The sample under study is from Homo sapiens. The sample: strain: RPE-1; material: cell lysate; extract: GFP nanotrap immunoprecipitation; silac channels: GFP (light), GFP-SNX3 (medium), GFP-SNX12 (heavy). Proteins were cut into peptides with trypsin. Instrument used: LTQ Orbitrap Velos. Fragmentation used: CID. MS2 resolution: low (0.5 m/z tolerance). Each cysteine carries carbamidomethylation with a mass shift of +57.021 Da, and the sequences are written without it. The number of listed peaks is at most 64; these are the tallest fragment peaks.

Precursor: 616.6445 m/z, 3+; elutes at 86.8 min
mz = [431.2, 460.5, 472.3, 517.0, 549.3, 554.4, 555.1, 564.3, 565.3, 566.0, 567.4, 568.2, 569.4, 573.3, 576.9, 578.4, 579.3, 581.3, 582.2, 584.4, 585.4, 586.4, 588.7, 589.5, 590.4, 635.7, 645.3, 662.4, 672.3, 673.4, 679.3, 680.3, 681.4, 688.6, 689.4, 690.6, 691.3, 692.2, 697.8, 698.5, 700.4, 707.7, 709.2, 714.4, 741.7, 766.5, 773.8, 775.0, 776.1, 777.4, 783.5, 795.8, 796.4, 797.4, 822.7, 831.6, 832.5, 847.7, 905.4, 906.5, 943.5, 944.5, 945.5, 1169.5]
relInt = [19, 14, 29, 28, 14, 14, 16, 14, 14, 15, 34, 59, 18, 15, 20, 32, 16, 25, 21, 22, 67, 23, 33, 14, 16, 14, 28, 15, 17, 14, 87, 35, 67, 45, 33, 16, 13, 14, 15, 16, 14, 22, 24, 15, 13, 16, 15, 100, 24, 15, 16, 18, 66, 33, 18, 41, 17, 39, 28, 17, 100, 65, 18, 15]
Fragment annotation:
y3 +FEK[Label:13C(6)15N(2)]: 431.2
y4 +H: 568.2
y5 +L: 681.4
y6 +D: 796.4
y7 +F: 943.5
y7 2+: 472.3
y9 +PE: 1169.5
y9 2+: 585.4
y12 2+ +K[Label:13C(6)15N(2)]EN: 775.0
y13 2+ +I: 831.6
y14 3+ +A: 578.4
b5: 565.3
b6 +N: 679.3
b8 +PE: 905.4
b10 2+ +FD: 584.4
b14 2+: 847.7
y4 isotope: 569.4
b6 isotope: 680.3
y6 isotope: 797.4
b8 isotope: 906.5
y7 isotope: 944.5
First choice: DAIK[Label:13C(6)15N(2)]ENPEFDLHFEK[Label:13C(6)15N(2)]
Reliability: near certain
Other possibilities: nothing close
Modified residues: a heavy SILAC label on K4 and a heavy SILAC label on K15 | Formula: C71[13C]12H122N16[15N]4O27 | Theoretical neutral mass: 1846.9072 Da | Precursor mass error: +2.4 ppm | Backbone bonds with an ion: 11 of 14 | Taxon: Homo sapiens | Order taken from the database: K4-E5, P7-E8, F13-E14